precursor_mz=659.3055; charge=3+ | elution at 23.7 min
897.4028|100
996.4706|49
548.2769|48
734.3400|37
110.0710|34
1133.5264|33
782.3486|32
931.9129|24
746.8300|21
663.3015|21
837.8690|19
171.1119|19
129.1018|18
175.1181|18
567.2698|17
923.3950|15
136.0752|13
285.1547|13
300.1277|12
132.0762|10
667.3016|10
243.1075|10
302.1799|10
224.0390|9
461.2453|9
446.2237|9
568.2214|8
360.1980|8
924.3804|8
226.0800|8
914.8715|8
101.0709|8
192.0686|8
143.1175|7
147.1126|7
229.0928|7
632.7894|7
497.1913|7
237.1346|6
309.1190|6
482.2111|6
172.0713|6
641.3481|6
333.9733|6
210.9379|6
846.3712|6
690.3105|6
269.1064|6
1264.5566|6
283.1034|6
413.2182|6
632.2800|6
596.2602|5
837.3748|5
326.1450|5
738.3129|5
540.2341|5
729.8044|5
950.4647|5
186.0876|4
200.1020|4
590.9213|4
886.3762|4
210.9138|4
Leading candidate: LGNQANNMHVYADSTGQR, near certain
Formula: C80H126N28O29S
Error: -1.0 ppm
Share of listed intensity explained: 76%
Bond coverage: 16 of 17
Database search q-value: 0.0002
Measured neutral mass: 1974.895 Da
Residues the ladder does not order: none
Annotated peaks:
y8	897.4028
y9	996.4706
y5	548.2769
y7	734.3400
H immonium	110.0710
y10	1133.5264
y14(2+)	782.3486
y17(2+)	931.9129
y13(2+)	746.8300
y6	663.3015
y15-NH3(2+)	837.8690
b2	171.1119
y1	175.1181
y10(2+)	567.2698
y17-NH3(2+)	923.3950
Y immonium	136.0752
b3	285.1547
internal-GNQ	300.1277
internal-NQ	243.1075
y4	461.2453
y3	360.1980
Q immonium	101.0709
a2	143.1175
internal-NN	229.0928
y11(2+)	632.7894
internal-NNMH	497.1913
internal-HV	237.1346
b9-NH3(2+)	482.2111
internal-GN	172.0713
y15(2+)	846.3712
internal-MH	269.1064
b16(2+)	837.3748
y13-NH3(2+)	738.3129
internal-AN	186.0876
internal-QA	200.1020

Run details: The proteins underwent trypsin digestion. Data acquired on Q Exactive HF.